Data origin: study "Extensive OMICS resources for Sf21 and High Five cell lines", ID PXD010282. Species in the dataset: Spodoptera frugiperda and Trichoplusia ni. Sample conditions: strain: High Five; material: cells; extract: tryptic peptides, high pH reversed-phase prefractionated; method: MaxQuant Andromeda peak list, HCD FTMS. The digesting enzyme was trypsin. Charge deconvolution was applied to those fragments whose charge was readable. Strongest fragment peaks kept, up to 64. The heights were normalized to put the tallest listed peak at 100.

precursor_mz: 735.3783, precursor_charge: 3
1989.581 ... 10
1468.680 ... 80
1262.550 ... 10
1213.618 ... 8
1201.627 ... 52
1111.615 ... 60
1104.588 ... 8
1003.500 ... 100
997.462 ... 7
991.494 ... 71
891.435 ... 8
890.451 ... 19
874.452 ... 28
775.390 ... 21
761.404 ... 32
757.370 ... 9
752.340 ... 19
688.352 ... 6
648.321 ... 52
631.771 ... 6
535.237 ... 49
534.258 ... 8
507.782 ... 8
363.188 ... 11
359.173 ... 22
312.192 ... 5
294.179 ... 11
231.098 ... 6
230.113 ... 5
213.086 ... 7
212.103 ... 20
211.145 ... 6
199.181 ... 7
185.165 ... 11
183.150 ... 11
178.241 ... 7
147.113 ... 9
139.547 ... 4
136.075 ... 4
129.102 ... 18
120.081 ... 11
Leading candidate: KTLSEESVEPLTEILGDSEK, 99%
Mods: none; Chemical formula: C94H158N22O38; Error: +1.1 ppm; Intensity explained: 62%; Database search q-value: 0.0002; Taxon: Trichoplusia ni; Precursor neutral mass: 2203.113 Da; Order not fixed by the main ion series: K1-E6, G16-D17, S18-E19
Annotated peaks: 129.102 [y_1-H2O]; 147.113 [y_1]; 183.150 [internal PL-CO]; 211.145 [internal PL]; 231.098 [y_4-NH3++]; 294.179 [internal PLT-H2O]; 312.192 [internal PLT]; 363.188 [y_3]; 535.237 [y_5]; 648.321 [y_6]; 688.352 [b_6]; 757.370 [b_7-H2O]; 761.404 [y_7]; 775.390 [b_7]; 874.452 [b_8]; 890.451 [y_8]; 991.494 [y_9]; 1003.500 [b_9]; 1104.588 [y_10]; 1201.627 [y_11]